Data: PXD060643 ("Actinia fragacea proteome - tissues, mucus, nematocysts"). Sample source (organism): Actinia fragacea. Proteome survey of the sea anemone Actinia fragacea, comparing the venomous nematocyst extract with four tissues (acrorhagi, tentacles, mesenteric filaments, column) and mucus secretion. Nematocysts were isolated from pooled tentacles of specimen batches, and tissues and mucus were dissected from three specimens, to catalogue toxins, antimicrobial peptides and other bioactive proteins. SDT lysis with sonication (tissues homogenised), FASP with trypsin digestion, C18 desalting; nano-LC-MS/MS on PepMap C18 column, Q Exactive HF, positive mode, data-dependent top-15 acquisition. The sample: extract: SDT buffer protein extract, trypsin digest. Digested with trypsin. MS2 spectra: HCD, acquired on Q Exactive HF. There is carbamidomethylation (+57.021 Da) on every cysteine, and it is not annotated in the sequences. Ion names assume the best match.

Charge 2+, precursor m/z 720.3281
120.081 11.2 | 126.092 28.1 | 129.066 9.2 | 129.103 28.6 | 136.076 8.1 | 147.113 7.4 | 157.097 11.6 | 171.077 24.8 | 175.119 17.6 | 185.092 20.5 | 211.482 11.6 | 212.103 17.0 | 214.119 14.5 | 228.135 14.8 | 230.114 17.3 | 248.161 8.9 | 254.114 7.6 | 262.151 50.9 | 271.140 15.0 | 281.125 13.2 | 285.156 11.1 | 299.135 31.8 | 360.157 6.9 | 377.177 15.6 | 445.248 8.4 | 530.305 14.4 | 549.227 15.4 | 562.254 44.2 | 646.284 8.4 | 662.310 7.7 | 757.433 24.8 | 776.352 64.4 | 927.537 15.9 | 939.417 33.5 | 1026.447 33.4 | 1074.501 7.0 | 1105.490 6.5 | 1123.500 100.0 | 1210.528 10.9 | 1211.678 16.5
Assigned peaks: 129.066 is b2; 136.076 is imm Y; 157.097 is int SP-CO; 175.119 is y1; 185.092 is int SP; 212.103 is b3-H2O; 228.135 is int GGL; 230.114 is b3; 262.151 is y2; 285.156 is int GGLG; 299.135 is b4-H2O; 377.177 is y3; 549.227 is y5; 562.254 is y11^2+; 646.284 is b7-H2O; 662.310 is y6; 776.352 is y8; 939.417 is y9; 1026.447 is y10; 1105.490 is y11-H2O; 1123.500 is y11; 1210.528 is y12
Matches: {"AGTSPSYGGLGDDSR": "near certain, 99%"}
Modified residues: none; Molecular formula: C58H90N18O25; Matched intensity: 68%; Bond coverage: 11 of 14; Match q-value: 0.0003; Residues whose order the peaks leave open: A1-G2, G11-D12